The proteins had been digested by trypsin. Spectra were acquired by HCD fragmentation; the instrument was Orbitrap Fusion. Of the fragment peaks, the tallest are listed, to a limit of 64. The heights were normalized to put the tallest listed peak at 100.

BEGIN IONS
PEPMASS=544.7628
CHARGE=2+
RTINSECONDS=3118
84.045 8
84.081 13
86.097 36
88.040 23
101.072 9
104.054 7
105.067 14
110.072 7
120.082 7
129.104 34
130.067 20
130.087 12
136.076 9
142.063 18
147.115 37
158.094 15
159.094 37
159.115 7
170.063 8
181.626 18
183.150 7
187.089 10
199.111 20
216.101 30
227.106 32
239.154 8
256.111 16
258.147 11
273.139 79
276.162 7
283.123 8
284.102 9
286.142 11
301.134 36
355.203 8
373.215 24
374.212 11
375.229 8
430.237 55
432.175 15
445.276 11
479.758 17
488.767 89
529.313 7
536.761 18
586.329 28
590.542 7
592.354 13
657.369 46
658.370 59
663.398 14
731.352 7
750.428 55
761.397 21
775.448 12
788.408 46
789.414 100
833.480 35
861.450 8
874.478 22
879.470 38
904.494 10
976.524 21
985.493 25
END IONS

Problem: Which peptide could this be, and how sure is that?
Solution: NWMAGVGPEK (prob. 99%)

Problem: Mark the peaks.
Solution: 84.045 -> immonium E-H2O | 84.081 -> immonium K-NH3 | 104.054 -> immonium M | 129.104 -> y1-H2O | 130.087 -> y1-NH3 | 147.115 -> y1 | 159.094 -> immonium W | 258.147 -> y2-H2O | 273.139 -> a2 | 276.162 -> y2 | 283.123 -> b2-H2O | 301.134 -> b2 | 355.203 -> y3-H2O | 373.215 -> y3 | 430.237 -> y4 | 432.175 -> b3 | 529.313 -> y5 | 586.329 -> y6 | 657.369 -> y7 | 788.408 -> y8

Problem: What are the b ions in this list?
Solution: b2 and b3.

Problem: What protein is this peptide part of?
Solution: AT4g38690/F20M13_250 (F20M13.250, Q9SZP6), residues 45 to 54.

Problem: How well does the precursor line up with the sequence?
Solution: Error in ppm: -0.9 (calculated m/z 544.7633).